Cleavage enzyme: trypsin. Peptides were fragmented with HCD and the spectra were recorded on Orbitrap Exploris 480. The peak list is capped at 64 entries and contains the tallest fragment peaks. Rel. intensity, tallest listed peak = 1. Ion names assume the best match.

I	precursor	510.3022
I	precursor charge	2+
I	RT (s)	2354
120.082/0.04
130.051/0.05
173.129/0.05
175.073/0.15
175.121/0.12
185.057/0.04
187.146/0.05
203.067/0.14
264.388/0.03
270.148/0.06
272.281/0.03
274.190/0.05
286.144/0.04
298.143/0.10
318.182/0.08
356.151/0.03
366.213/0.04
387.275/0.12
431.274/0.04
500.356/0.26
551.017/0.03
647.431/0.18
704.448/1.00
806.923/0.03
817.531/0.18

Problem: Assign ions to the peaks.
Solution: y6 (704.448), y4 (500.356), y5 (647.431), y7 (817.531), a2 (175.073), b2 (203.067), y3 (387.275), y1 (175.121), b3-H2O (298.143), int LGF (318.182), y2 (274.190), F immonium (120.082), b2-H2O (185.057)

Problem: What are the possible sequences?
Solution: DSLGFLLVR 0.99

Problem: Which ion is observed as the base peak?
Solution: The m/z 704.448 peak is y6, meaning the last 6 residues (GFLLVR), charge 1+.